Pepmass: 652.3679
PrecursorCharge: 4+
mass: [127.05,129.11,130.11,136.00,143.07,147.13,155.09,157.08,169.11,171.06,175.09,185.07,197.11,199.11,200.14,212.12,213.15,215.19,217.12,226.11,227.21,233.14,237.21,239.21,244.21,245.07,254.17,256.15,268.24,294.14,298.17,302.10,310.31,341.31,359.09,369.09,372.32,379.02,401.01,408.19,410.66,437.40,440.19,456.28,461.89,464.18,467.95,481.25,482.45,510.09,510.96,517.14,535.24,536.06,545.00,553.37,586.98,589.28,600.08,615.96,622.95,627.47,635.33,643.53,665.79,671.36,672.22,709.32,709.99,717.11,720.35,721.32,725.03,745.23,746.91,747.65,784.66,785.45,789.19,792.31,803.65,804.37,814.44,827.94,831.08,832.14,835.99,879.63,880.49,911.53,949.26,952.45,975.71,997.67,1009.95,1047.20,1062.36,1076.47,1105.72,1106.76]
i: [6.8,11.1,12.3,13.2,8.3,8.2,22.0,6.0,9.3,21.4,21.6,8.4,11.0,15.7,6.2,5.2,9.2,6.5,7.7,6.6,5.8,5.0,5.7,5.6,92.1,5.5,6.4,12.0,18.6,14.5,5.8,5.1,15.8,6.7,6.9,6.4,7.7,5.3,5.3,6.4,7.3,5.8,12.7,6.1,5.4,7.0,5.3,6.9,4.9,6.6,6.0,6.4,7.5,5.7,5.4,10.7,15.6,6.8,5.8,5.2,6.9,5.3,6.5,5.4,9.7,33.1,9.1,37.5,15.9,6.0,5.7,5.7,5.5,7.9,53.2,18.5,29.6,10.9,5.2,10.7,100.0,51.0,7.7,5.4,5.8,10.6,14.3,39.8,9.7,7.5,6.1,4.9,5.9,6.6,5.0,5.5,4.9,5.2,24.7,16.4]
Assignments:
171.06	a2
175.09	y1
199.11	b2
256.15	b3
369.09	b4
553.37	y11²⁺
586.98	y18³⁺
671.36	y20³⁺
709.32	y21³⁺
746.91	y22³⁺
784.66	y23³⁺
803.65	y24³⁺
814.44	y8
831.08	y17²⁺
835.99	y25³⁺
879.63	y18²⁺
911.53	y9
1105.72	y11
1106.76	y11+i
Proposed sequence: TPGLLNPRPPSGSARPPPPVTSAALR
ID confidence: 99%
Mods: none
Elemental formula: C115H192N36O33
Theoretical neutral mass: 2605.4453 Da
Mass error: -1.1 ppm
Explained intensity: 39%
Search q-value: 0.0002
Neutral mass: 2605.442 Da

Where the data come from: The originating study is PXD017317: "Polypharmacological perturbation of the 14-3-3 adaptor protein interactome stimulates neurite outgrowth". The sample under study is from Rattus norvegicus. Experimental condition: material: cortical neuron lysate; time: 7 days in vitro; extract: GST-14-3-3 epsilon pull-down. Cleaved with trypsin. Instrument | Orbitrap Fusion. Fragment tolerance: 0.5 m/z.